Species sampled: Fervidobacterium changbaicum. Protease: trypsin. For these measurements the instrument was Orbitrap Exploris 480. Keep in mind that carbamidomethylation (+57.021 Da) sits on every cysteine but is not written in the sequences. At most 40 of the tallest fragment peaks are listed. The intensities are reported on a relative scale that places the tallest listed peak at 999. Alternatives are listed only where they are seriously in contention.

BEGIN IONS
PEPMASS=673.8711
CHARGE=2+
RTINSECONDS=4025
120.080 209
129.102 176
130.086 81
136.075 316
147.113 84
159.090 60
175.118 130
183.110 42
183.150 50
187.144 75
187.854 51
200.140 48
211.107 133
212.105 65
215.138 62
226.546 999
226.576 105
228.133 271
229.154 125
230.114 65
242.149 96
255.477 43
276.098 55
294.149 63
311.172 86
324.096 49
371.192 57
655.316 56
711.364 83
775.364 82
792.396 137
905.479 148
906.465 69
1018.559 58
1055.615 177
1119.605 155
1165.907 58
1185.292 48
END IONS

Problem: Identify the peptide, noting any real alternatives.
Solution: VQTLLQEIQM[+15.9949]K - high

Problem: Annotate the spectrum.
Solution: 129.102 (y1-H2O) | 130.086 (y1-NH3) | 147.113 (y1) | 200.140 (a2) | 211.107 (b2-NH3) | 228.133 (b2) | 294.149 (y2) | 311.172 (b3-H2O) | 371.192 (internal LQE) | 775.364 (y6-NH3) | 792.396 (y6) | 905.479 (y7) | 1018.559 (y8) | 1055.615 (y9-CH4SO) | 1119.605 (y9)

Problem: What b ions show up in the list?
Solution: b2.

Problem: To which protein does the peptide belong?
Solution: SLH domain-containing protein (CBS1_02230, A0ABX5QR12), residues 483 to 493.

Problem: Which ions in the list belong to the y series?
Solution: y1, y2, y6, y7, y8 and y9.